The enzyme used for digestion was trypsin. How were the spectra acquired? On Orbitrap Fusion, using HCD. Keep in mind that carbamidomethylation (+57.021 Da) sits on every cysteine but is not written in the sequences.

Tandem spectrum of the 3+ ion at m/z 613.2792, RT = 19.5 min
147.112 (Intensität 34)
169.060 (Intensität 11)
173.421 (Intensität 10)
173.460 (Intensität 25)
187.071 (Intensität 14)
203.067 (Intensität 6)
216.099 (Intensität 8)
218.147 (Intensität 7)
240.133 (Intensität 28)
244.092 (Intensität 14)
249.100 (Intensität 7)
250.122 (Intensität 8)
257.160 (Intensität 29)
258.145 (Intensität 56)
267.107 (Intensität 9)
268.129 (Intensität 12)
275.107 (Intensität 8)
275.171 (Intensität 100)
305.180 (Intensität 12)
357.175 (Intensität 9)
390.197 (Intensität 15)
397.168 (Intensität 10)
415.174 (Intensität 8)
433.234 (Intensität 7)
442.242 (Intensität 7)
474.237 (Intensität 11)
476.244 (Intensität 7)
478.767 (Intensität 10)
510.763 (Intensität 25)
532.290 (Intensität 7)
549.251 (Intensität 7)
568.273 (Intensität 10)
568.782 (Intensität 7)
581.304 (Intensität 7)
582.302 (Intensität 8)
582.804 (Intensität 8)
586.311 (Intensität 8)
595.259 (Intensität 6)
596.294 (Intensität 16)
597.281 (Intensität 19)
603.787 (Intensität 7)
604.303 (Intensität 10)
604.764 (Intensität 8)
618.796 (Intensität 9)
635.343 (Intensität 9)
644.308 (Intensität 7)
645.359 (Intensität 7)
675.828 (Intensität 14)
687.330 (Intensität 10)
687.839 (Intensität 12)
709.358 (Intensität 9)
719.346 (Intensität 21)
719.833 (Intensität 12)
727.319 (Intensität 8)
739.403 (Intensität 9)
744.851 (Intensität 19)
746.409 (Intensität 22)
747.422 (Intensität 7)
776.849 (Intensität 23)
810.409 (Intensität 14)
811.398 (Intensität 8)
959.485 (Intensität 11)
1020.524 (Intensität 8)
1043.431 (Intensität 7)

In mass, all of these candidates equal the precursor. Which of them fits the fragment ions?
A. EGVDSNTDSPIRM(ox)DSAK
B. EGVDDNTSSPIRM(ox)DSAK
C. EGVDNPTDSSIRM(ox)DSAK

A, sequence EGVDSNTDSPIRM(ox)DSAK. Matches (b and y ions) = 11 for A, 8 for B and 6 for C.

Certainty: 0.95
Explained peaks: 147.11 [y1+], 169.06 [b2-H2O+], 187.07 [b2+], 218.15 [y2+], 258.15 [a3+], 268.13 [b3-H2O+], 305.18 [y3+], 510.76 [y9++], 568.27 [y10++], 618.80 [y11++], 675.83 [y12++], 719.35 [y13++], 744.85 [y14-CH4SO++], 776.85 [y14++], 1020.52 [y9+]